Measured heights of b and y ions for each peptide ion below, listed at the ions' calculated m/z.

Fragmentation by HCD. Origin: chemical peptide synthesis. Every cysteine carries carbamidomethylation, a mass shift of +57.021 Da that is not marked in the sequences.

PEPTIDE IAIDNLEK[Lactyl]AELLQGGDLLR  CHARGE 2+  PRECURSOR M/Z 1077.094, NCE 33
175.119: 31 [y1]
185.128: 30 [b2]
288.203: 8 [y2]
298.213: 3 [b3]
401.287: 36 [y3]
413.239: 10 [b4]
516.314: 5 [y4]
527.282: 25 [b5]
573.336: 11 [y5]
630.357: 48 [y6]
640.366: 11 [b6]
758.416: 44 [y7]
769.409: 3 [b7]
871.500: 55 [y8]
984.584: 56 [y9]
1113.626: 69 [y10]
1169.605: 5 [b10]
1184.663: 100 [y11]
1282.689: 3 [b11]
1384.779: 71 [y12]
1513.822: 59 [y13]
1626.906: 16 [y14]
1740.949: 11 [y15]
1855.976: 11 [y16]

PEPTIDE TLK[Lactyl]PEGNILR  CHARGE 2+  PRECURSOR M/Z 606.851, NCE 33
175.119: 63 [y1]
215.139: 8 [b2]
288.203: 7 [y2]
399.727: 8 [y7^2+]
401.287: 2 [y3]
415.255: 10 [b3]
499.785: 11 [y8^2+]
572.352: 9 [y5]
701.394: 5 [y6]
798.447: 100 [y7]
998.563: 15 [y8]

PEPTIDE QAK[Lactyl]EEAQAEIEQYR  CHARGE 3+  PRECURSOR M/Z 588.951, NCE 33
175.119: 85 [y1]
200.103: 30 [b2]
298.145: 13 [y4^2+]
400.219: 22 [b3]
466.241: 64 [y3]
595.283: 58 [y4]
708.367: 100 [y5]
714.336: 85 [b12^2+]
729.341: 18 [b6]
795.868: 52 [b13^2+]

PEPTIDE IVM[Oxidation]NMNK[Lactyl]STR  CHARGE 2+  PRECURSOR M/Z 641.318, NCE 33
175.119: 26 [y1]
213.160: 46 [b2]
276.167: 13 [y2]
360.195: 23 [b3]
363.199: 24 [y3]
503.738: 11 [b8^2+]
677.358: 57 [y5]
808.398: 35 [y6]
922.441: 100 [y7]
1006.470: 34 [b8]
1069.476: 76 [y8]
1168.545: 8 [y9]

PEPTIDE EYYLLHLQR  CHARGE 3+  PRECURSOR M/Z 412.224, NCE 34
175.119: 41 [y1]
277.164: 100 [y4^2+]
303.178: 20 [y2]
333.706: 32 [y5^2+]
390.248: 13 [y6^2+]
416.262: 69 [y3]
471.780: 6 [y7^2+]
553.311: 76 [y8^2+]
553.320: 76 [y4]
666.405: 53 [y5]
779.489: 14 [y6]

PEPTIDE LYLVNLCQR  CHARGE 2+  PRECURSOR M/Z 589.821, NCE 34
175.119: 30 [y1]
277.155: 72 [b2]
303.178: 6 [y2]
390.239: 15 [b3]
395.205: 1 [y6^2+]
463.208: 18 [y3]
533.279: 1 [y8^2+]
576.292: 15 [y4]
690.335: 83 [y5]
789.404: 79 [y6]
902.488: 100 [y7]
1065.551: 18 [y8]

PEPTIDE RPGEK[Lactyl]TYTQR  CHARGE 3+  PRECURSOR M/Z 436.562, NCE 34
175.119: 40 [y1]
254.161: 26 [b2]
303.178: 27 [y2]
311.183: 13 [b3]
320.674: 9 [b5^2+]
371.198: 9 [b6^2+]
404.225: 100 [y3]
440.225: 51 [b4]
567.283: 83 [b9^2+]
567.289: 83 [y4]
640.341: 26 [b5]
668.336: 55 [y5]
741.389: 13 [b6]

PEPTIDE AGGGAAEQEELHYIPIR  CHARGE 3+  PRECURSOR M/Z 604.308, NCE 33
129.066: 30 [b2]
175.119: 31 [y1]
186.087: 25 [b3]
243.109: 30 [b4]
288.203: 4 [y2]
314.146: 17 [b5]
385.183: 3 [b6]
385.256: 100 [y3]
399.735: 15 [y6^2+]
456.277: 5 [y7^2+]
498.340: 33 [y4]
514.226: 2 [b7]
520.798: 7 [y8^2+]
585.319: 15 [y9^2+]
649.349: 20 [y10^2+]
661.403: 60 [y5]
713.870: 28 [y11^2+]
749.388: 59 [y12^2+]
784.907: 12 [y13^2+]
798.462: 67 [y6]
813.418: 8 [y14^2+]
841.928: 5 [y15^2+]
870.439: 7 [y16^2+]
911.546: 24 [y7]
1040.589: 21 [y8]
1169.631: 26 [y9]
1297.690: 13 [y10]
1426.733: 6 [y11]
1497.770: 3 [y12]

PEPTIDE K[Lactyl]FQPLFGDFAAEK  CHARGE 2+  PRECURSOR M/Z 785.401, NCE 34
147.113: 15 [y1]
276.155: 6 [y2]
347.193: 16 [y3]
348.192: 63 [b2]
418.230: 14 [y4]
476.250: 56 [b3]
565.298: 26 [y5]
680.325: 6 [y6]
737.346: 35 [y7]
884.415: 30 [y8]
997.499: 12 [y9]
1005.504: 2 [b8]
1094.552: 100 [y10]
1222.610: 3 [y11]
1369.679: 4 [y12]

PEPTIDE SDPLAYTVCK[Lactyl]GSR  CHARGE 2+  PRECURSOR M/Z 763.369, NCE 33
175.119: 100 [y1]
203.066: 6 [b2]
262.151: 5 [y2]
300.119: 41 [b3]
319.172: 15 [y3]
413.203: 18 [b4]
484.240: 38 [b5]
519.289: 11 [y4]
647.304: 12 [b6]
748.351: 4 [b7]
879.435: 4 [y7]
1264.588: 15 [b11]

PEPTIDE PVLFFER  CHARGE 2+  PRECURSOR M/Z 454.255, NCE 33
175.119: 22 [y1]
197.128: 34 [b2]
304.162: 3 [y2]
310.213: 5 [b3]
451.230: 11 [y3]
598.298: 36 [y4]
711.382: 100 [y5]
810.451: 40 [y6]